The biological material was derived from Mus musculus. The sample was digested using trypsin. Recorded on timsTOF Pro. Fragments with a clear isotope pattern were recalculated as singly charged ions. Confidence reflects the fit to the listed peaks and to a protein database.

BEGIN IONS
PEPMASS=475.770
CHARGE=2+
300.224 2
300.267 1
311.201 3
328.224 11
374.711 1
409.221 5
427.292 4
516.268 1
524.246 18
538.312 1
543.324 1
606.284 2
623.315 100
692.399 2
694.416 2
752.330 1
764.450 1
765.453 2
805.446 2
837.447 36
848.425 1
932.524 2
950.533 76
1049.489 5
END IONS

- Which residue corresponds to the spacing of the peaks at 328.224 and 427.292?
  With a residue mass of 99.068, valine (V) matches the gap of 99.068.

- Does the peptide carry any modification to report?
  Yep: hydroxyisobutyrylation on K2.

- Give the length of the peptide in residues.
  It has 7 residues.

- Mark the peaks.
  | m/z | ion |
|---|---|
| 409.22 | y3 |
| 524.25 | y4 |
| 623.32 | y5 |
| 837.45 | y6 |
| 328.22 | b2 |
| 427.29 | b3 |
| 606.28 | y5-NH3 |
| 950.53 | precursor |
| 516.27 | internal-K(+86.04)VDS |

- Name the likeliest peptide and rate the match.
  LK(+86.04)VDSFR
Probability correct: 90%
Lower-ranked matches: none

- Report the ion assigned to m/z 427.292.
  Peak at m/z 427.292, assigned b3: the first 3 residues (LKV), charge 1+.

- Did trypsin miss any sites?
  No site was missed.

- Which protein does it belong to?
  Proteasome activator complex subunit 3 (Psme3, P61290), residues 13 to 19.